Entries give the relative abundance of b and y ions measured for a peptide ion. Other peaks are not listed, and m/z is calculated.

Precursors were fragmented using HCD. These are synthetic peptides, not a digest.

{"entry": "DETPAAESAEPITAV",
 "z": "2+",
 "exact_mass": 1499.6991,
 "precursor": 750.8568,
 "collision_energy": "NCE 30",
 "ions": [[1211.543, 7, "b12"], [1155.589, 10, "y12"], [1098.459, 5, "b11"], [1001.406, 49, "b10"], [872.363, 15, "b9"], [801.326, 9, "b8"], [714.294, 37, "b7"], [629.350, 5, "y6"], [585.251, 29, "b6"], [514.214, 18, "b5"], [500.308, 100, "y5"], [346.124, 56, "b3"], [290.171, 52, "y3"], [245.077, 96, "b2"], [189.123, 66, "y2"], [118.086, 23, "y1"]]}

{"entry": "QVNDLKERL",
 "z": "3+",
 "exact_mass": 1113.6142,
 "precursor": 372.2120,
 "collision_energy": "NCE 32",
 "ions": [[887.495, 4, "y7"], [773.452, 12, "y6"], [658.425, 24, "y5"], [545.341, 100, "y4"], [493.785, 3, "y8^2"], [444.251, 16, "y7^2"], [417.246, 82, "y3"], [387.229, 8, "y6^2"], [342.177, 1, "b3"], [329.716, 29, "y5^2"], [288.203, 17, "y2"], [273.174, 20, "y4^2"], [228.134, 1, "b2"], [132.102, 3, "y1"]]}

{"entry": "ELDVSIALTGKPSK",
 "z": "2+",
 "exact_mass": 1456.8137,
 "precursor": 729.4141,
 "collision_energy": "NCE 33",
 "ions": [[1215.694, 27, "y12"], [1100.667, 18, "y11"], [1001.599, 100, "y10"], [914.567, 36, "y9"], [801.483, 84, "y8"], [617.362, 42, "y6"], [608.351, 6, "y12^2"], [544.261, 7, "b5"], [516.314, 26, "y5"], [501.303, 8, "y10^2"], [459.293, 7, "y4"], [457.229, 5, "b4"], [358.161, 67, "b3"], [331.198, 64, "y3"], [243.134, 21, "b2"], [234.145, 17, "y2"], [147.113, 42, "y1"]]}

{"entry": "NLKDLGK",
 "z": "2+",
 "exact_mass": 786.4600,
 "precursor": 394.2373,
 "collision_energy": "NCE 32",
 "ions": [[673.424, 26, "y6"], [641.362, 4, "b6"], [584.340, 3, "b5"], [560.340, 100, "y5"], [471.256, 20, "b4"], [432.245, 55, "y4"], [356.229, 2, "b3"], [337.216, 16, "y6^2"], [321.184, 1, "b6^2"], [317.218, 60, "y3"], [280.674, 4, "y5^2"], [228.134, 9, "b2"], [204.134, 39, "y2"], [147.113, 26, "y1"]]}

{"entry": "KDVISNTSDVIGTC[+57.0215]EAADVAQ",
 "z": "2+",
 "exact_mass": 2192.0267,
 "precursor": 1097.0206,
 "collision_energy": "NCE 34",
 "ions": [[1172.616, 82, "b11"], [1059.532, 70, "b10"], [960.463, 48, "b9"], [845.436, 20, "b8"], [810.383, 20, "b15^2"], [456.282, 48, "b4"], [343.198, 23, "b3"], [244.129, 37, "b2"], [218.114, 99, "y2"], [147.076, 100, "y1"]]}

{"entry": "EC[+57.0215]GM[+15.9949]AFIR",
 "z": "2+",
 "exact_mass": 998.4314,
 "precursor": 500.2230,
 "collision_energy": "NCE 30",
 "ions": [[870.396, 7, "y7"], [710.365, 100, "y6"], [653.344, 18, "y5"], [506.309, 95, "y4"], [435.702, 20, "y7^2"], [435.271, 62, "y3"], [355.686, 6, "y6^2"], [327.176, 3, "y5^2"], [290.081, 18, "b2"], [288.203, 49, "y2"], [175.119, 59, "y1"]]}

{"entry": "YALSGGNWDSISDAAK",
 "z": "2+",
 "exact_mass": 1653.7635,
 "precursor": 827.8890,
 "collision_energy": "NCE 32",
 "ions": [[1491.707, 3, "y15"], [1420.670, 12, "y14"], [1307.586, 58, "y13"], [1220.554, 46, "y12"], [1164.532, 4, "b11"], [1163.533, 19, "y11"], [1106.511, 11, "y10"], [992.468, 27, "y9"], [964.416, 1, "b9"], [849.389, 1, "b8"], [806.389, 42, "y8"], [710.839, 4, "y14^2"], [691.362, 34, "y7"], [663.310, 2, "b7"], [654.297, 3, "y13^2"], [604.330, 11, "y6"], [496.738, 1, "y9^2"], [492.245, 5, "b5"], [491.246, 40, "y5"], [435.224, 5, "b4"], [404.214, 11, "y4"], [348.192, 12, "b3"], [289.187, 15, "y3"], [235.108, 100, "b2"], [218.150, 9, "y2"], [147.113, 12, "y1"]]}

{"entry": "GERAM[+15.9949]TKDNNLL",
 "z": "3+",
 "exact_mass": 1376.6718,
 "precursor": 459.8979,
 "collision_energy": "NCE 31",
 "ions": [[662.293, 51, "b6"], [567.254, 100, "b10^2"], [561.245, 45, "b5"], [510.232, 60, "b9^2"], [453.211, 15, "b8^2"], [343.172, 14, "b3"], [132.102, 88, "y1"]]}